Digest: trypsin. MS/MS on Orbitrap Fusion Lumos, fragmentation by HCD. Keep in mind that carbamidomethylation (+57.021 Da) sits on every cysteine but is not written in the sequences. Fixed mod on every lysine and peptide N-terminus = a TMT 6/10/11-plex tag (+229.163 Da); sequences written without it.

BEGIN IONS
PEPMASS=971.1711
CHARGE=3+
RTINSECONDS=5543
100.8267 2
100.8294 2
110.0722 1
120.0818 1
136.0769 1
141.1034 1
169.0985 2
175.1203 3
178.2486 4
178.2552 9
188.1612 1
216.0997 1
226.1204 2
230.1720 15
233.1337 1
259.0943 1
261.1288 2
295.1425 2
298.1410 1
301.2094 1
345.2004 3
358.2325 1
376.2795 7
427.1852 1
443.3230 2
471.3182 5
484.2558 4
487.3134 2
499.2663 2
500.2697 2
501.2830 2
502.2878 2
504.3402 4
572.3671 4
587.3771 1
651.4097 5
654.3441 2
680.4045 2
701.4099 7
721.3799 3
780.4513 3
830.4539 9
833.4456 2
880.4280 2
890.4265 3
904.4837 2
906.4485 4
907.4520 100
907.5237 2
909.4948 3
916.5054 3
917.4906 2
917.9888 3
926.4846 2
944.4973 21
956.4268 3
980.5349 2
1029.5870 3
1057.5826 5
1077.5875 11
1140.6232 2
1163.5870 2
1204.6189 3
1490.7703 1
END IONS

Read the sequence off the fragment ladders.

The precursor, m/z 971.1711 with charge state 3+, has neutral mass 2910.491 Da.

Series: y; read from: C-terminus; start: water plus a proton (19.018):
y1 376.2795: +357.2617 = K(+229.16)
y2 504.3402: +128.0607 = Q
y3 651.4097: +147.0695 = F
y4 780.4513: +129.0416 = E
y5 909.4948: +129.0435 = E
y6 980.5349: +71.0401 = A
y7 1077.5875: +97.0526 = P
Difference between MH+ and the last y ion: 1833.91 = an unassigned stretch

With a proton (1.007) as the starting point, the b ladder from the N-terminus reads:
b1 301.2094: +300.2021 = A with the terminal +229.16
b2 358.2325: +57.0231 = G
b3 471.3182: +113.0857 = L/I
b4 572.3671: +101.0489 = T
b5 701.4099: +129.0428 = E
b6 830.4539: +129.0440 = E
b7 944.4973: +114.0434 = N
b8 1057.5826: +113.0853 = L/I
b9 1204.6189: +147.0363 = M(+15.99)

Joining the ladders at b 1204.6189 and y 1077.5875: 630.30 = an unassigned stretch

Combined: AGLTEENLM[Oxidation][gap 630.30]PAEEFQK. These steps give only the mass of each gap. I and L are not distinguished.

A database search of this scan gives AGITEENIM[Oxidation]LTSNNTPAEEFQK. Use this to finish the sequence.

Gap 630.30 -> LTSNNT (630.297)
Calculated mass 2910.469 Da; observed 2910.491 Da.

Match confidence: confident, 99%
Peaks accounted for:
- y1 +K, 376.2795
- y2 +Q, 504.3402
- y3 +F, 651.4097
- y4 +E, 780.4513
- y5 +E, 909.4948
- y6 +A, 980.5349
- y7 +P, 1077.5875
- b1 +A, 301.2094
- b2 +G, 358.2325
- b3 +I, 471.3182
- b4 +T, 572.3671
- b5 +E, 701.4099
- b6 +E, 830.4539
- b7 +N, 944.4973
- b8 +I, 1057.5826
- b9 +M[Oxidation], 1204.6189
- y2-NH3, 487.3134
- b7-H2O, 926.4846
- b9-CH4SO, 1140.6232
- a3, 443.3230
- a7, 916.5054
- a8, 1029.5870
- int PAE, 298.1410
- int PAEE, 427.1852
- F immonium, 120.0818
- whole tag, 230.1720